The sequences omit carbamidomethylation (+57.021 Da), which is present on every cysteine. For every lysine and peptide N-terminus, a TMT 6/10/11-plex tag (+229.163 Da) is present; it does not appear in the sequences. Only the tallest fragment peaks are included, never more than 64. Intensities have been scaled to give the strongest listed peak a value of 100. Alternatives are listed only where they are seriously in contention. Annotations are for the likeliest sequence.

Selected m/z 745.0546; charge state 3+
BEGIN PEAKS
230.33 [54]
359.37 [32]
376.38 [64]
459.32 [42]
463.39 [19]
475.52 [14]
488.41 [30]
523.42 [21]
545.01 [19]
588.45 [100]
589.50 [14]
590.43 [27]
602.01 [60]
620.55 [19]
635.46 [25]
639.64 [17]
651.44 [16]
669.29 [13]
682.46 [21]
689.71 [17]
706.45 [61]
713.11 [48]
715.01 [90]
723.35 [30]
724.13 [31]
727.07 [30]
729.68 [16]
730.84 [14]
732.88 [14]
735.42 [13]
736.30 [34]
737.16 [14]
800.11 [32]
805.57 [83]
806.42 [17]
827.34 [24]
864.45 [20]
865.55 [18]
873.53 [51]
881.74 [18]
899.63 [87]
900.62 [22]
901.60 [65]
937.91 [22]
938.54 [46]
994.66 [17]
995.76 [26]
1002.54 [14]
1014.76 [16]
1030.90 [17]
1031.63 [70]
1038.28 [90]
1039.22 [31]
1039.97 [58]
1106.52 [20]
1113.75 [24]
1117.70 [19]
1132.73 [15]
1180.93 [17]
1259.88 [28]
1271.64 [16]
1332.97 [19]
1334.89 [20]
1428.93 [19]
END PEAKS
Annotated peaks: no assignments
Hits: no peptide assigned

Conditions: The sample was prepared from Mus musculus. Whole hearts lysed in SDS buffer, reduced/alkylated, methanol/chloroform precipitated, Lys-C/trypsin digested, TMT 10-plex labelled, basic reversed-phase fractionated into 24 fractions, LC-MS/MS on Orbitrap Fusion. Sample conditions: strain: Diversity Outbred; material: heart; mixed in run: 10 mice of ages 6, 12 and 18 months, both sexes. Digest: trypsin. The instrument in this experiment was Orbitrap Fusion; ions were fragmented by CID. Fragments were measured at unit resolution, so match them within 0.5 m/z.